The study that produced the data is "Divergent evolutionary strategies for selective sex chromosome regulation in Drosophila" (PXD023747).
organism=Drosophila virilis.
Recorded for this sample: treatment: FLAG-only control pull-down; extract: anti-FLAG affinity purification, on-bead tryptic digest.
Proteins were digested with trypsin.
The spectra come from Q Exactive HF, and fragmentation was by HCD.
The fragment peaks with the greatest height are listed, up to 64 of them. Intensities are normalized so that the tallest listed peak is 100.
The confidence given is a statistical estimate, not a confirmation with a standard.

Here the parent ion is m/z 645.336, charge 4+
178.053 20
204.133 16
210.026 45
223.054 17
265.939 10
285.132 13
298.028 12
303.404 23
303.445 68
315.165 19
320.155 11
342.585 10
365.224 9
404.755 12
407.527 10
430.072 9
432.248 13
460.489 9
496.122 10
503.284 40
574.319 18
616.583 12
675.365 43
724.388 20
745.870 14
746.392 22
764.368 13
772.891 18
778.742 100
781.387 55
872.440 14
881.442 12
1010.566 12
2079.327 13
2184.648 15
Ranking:
* LKHFEKFNDTTEALSAATAAVEGK	high, 90%
Modified residues: none; Formula: C114H180N30O38; Calculated mass: 2577.3075 Da; Intensity explained: 35%; Bonds covered: 9 of 23; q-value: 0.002; Precursor neutral mass: 2577.315 Da; Order not shown by the fragments: L1-E12, L14-S15, V21-E22, G23-K24
Fragment assignments:
204.133,y(2)
432.248,y(4)
503.284,y(5)
574.319,y(6)
675.365,y(7)
746.392,y(8)
745.870,b(12)++
781.387,b(13)++
881.442,b(15)++
315.165,y(3)-H2O
872.440,b(15)-H2O++